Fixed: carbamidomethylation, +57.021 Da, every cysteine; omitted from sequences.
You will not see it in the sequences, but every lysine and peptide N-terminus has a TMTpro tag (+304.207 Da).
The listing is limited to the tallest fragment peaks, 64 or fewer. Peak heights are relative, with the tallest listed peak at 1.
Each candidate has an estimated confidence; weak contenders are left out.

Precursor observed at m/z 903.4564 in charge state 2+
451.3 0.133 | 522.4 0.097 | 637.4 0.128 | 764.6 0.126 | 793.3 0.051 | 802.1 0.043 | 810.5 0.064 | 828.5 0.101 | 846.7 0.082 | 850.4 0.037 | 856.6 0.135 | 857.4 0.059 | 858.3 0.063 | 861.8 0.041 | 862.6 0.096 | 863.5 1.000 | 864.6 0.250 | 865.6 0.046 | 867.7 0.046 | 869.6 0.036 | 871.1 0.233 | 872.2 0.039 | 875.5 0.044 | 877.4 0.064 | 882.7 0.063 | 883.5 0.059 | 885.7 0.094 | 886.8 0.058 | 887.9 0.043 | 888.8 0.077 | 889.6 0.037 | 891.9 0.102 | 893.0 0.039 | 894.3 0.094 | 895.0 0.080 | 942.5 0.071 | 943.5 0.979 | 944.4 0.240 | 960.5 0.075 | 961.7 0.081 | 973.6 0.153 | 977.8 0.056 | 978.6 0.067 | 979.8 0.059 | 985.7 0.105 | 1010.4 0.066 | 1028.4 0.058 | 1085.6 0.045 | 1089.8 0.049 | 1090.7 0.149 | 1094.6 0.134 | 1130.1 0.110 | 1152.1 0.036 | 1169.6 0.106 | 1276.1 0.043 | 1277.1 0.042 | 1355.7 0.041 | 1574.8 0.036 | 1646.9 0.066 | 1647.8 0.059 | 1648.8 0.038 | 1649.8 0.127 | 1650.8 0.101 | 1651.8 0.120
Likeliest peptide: SCFEDPEWK - 95%
Theoretical neutral mass: 1804.8951 Da
Mass error: +1.7 ppm
Backbone bonds with an ion: 4 of 8
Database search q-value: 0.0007
Source protein: Myb-binding protein 1A (MYBBP1A, Q9BQG0)
Peaks accounted for:
451.3	y1
637.4	y2
810.5	b4-H2O
828.5	b4
863.5	y4
864.6	y4 iso1
894.3	precursor-H2O^2
943.5	b5
944.4	b5 iso1
960.5	y5-H2O
978.6	y5
1169.6	b7
1355.7	b8

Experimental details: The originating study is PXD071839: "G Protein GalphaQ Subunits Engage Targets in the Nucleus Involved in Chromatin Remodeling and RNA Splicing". Species sampled: Homo sapiens. The sample: strain: HEK293A; material: cells; extract: streptavidin pulldown of biotinylated proteins; multiplexed conditions: Galphaq(Q209L)-TurboID, Galphaq(wild type)-TurboID, TurboID-CaaX control. enzyme=trypsin. For these measurements the instrument was Orbitrap Fusion and fragmentation was done by CID. The fragment scans are low resolution (about ±0.5 m/z).